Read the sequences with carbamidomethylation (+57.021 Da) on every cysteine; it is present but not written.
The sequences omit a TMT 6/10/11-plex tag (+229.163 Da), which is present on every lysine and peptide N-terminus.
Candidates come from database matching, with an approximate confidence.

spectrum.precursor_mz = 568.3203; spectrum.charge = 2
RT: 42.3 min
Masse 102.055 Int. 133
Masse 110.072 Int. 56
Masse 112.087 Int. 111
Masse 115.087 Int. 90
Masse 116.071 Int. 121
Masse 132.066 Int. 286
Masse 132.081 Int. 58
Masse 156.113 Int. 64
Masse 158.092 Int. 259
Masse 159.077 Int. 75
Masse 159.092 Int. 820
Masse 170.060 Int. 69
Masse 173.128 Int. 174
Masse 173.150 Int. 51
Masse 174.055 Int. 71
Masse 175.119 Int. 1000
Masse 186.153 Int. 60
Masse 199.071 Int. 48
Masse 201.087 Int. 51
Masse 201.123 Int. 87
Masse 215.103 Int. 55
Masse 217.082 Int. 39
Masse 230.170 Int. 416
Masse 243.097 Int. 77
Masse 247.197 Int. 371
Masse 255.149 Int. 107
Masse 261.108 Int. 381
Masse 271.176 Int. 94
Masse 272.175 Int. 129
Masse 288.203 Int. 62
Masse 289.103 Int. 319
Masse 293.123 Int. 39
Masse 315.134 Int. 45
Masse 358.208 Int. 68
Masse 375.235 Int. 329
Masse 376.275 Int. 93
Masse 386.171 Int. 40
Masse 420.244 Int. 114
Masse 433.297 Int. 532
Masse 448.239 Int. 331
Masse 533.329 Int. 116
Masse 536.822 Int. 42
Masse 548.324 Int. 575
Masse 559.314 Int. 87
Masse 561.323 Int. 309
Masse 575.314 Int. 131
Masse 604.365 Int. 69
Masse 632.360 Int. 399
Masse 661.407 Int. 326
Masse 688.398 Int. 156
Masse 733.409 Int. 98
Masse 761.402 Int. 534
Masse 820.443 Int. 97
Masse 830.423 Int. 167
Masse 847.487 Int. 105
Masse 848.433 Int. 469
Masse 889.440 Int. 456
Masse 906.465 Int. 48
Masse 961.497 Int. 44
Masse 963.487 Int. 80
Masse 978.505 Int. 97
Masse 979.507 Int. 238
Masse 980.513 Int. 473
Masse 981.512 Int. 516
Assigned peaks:
ion	m/z
imm E	102.055
imm R-NH3	112.087
y1-NH3	158.092
imm W	159.092
internal SI-CO	173.128
y1	175.119
internal ES-H2O	199.071
internal AE	201.087
internal SI	201.123
internal ES	217.082
whole tag	230.170
y2-NH3	271.176
y2	288.203
y3-NH3	358.208
y3	375.235
a1	420.244
b1	448.239
a2	533.329
parent-H2O(2+)	559.314
b2	561.323
y5	575.314
a3	604.365
b3	632.360
y6	688.398
a4	733.409
b4	761.402
a5	820.443
b5-H2O	830.423
b5	848.433
Ranked matches:
1. W(+31.99)LAESIR | very likely, 90%
Modified residues: dioxidation on W1
Theoretical neutral mass: 1134.6236 Da
Precursor mass error: +2.1 ppm
Matched intensity: 52%
Cleavages seen: 6 of 6
Species: Rattus norvegicus
Neutral mass: 1134.626 Da

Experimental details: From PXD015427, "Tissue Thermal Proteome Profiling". Taxonomy: Rattus norvegicus. Digest: trypsin. Setup: Q Exactive, HCD.